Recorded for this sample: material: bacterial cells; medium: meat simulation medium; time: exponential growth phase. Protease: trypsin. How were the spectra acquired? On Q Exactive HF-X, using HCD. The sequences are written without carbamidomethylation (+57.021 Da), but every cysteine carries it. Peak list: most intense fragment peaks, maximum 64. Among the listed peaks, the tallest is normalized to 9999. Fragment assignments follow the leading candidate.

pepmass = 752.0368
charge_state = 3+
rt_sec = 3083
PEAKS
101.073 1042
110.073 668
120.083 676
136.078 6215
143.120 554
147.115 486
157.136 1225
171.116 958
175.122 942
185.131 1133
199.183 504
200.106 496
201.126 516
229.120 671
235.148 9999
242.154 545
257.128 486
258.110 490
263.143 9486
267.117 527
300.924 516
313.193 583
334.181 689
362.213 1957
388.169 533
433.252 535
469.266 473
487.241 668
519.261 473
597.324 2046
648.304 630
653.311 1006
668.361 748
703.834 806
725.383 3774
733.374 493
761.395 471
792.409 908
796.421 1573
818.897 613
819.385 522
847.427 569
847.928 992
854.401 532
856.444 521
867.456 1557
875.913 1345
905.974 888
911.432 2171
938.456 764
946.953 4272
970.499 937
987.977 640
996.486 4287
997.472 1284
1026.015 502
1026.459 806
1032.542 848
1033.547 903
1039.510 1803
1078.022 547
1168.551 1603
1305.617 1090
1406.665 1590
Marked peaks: 175.122 y1, 469.266 y3, 597.324 y5, 668.361 y6, 725.383 y7, 796.421 y8, 867.456 y9, 1039.510 y11, 1168.551 y12, 1305.617 y13, 653.311 y13^2, 1406.665 y14, 703.834 y14^2, 818.897 y16^2, 875.913 y17^2, 911.432 y18^2, 946.953 y19^2, 996.486 y20^2, 1078.022 y21^2, 263.143 b2, 362.213 b3, 433.252 b4, 987.977 y20-NH3^2, 235.148 a2, 143.120 int VA-CO, 171.116 int VA, 200.106 int AAG, 201.126 int VT, 242.154 int VAA, 257.128 int AAN, 258.110 int DAA, 334.181 int YVA, 388.169 int AANM, 110.073 imm(H), 120.083 imm(F), 136.078 imm(Y)
Shortlist:
* VYVAANMVTHEGDAAGAGAFFR (very strong)
Chemical formula: C100H148N28O30S
Calculated monoisotopic mass: 2253.0637 Da
Mass error: +11.0 ppm
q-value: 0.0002
From protein: Collagenase-like protease (yrrO, A0A1D2LTC6)
Residues: 66-87
Species: Brochothrix thermosphacta
Order not fixed by the main ion series: M7-V8, G12-D13, G18-A19
Likely also present: LAQEVQGNEHISALIESEQR (3+, m/z 751.06): 185.131 b2, 313.193 b3, 519.261 y4, 648.304 y5, 761.395 y6, 1032.542 y9